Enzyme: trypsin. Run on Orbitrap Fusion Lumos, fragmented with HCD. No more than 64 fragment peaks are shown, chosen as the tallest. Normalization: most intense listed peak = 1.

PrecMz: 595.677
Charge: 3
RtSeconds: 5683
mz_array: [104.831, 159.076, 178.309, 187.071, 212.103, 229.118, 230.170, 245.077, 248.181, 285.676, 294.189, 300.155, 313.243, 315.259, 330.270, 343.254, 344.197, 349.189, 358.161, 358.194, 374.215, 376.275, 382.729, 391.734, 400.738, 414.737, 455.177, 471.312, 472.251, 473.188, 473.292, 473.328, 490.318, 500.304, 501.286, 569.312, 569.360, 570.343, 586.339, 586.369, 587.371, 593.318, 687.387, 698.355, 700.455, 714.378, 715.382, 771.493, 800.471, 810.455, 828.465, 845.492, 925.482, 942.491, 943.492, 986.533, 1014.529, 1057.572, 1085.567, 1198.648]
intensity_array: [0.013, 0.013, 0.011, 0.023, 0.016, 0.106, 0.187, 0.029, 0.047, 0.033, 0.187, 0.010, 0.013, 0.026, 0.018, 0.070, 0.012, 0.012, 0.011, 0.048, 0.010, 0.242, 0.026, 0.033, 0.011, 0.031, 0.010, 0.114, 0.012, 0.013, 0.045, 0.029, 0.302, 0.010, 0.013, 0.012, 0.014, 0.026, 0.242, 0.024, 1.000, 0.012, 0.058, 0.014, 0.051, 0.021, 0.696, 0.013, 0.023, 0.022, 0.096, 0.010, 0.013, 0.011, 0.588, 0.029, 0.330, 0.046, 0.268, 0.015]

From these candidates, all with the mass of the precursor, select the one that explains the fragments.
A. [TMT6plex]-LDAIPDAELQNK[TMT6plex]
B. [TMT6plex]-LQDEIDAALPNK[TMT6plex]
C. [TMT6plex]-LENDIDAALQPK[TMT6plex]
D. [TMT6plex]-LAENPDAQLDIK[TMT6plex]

B, [TMT6plex]-LQDEIDAALPNK[TMT6plex].

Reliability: very high
Fragment assignments: int. DA-CO at 159.076; int. DA at 187.071; int. PN at 212.103; int. ID at 229.118; tag ion at 230.170; int. DE at 245.077; y3-NH3++ at 285.676; y3++ at 294.189; int. IDA at 300.155; a1+ at 315.259; b1+ at 343.254; int. DEI at 358.161; y1+ at 376.275; b2+ at 471.312; int. DEID at 473.188; y2-NH3+ at 473.292; y2+ at 490.318; b3-NH3+ at 569.312; y3-H2O+ at 569.360; y3-NH3+ at 570.343; b3+ at 586.339; y3+ at 587.371; a4+ at 687.387; b4-NH3+ at 698.355; y4+ at 700.455; b4+ at 715.382; y5+ at 771.493; a5+ at 800.471; b5-H2O+ at 810.455; b5+ at 828.465; b6-H2O+ at 925.482; b6+ at 943.492; a7+ at 986.533; b7+ at 1014.529; a8+ at 1057.572; b8+ at 1085.567; b9+ at 1198.648